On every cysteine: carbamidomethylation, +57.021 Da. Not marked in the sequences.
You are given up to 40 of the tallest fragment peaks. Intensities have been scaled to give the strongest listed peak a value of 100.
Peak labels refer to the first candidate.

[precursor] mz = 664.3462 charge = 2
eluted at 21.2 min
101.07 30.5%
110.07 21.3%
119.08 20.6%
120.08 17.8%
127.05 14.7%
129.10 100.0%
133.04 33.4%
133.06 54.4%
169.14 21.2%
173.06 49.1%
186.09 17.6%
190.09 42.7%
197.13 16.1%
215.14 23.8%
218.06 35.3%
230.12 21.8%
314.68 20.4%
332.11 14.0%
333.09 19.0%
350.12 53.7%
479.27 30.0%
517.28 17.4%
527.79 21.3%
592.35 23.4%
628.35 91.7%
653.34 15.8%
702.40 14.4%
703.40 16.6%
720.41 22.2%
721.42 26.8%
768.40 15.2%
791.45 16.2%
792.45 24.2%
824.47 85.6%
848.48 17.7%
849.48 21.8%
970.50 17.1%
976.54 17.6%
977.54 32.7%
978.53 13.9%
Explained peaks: {"y6": 653.34, "y9 +GFI": 970.50, "y1-H2O": 129.10, "imm Q": 101.07, "imm F": 120.08}
Leading candidate: TQQGFIYQGSAK, 0.45; else QTFVRM[Oxidation]LTCR, 0.10

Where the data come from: Sample origin: Homo sapiens. Experimental condition: strain: HK-2; material: cells; treatment: sodium oxalate. The proteins underwent trypsin digestion. Instrument = Q Exactive; fragmentation = HCD.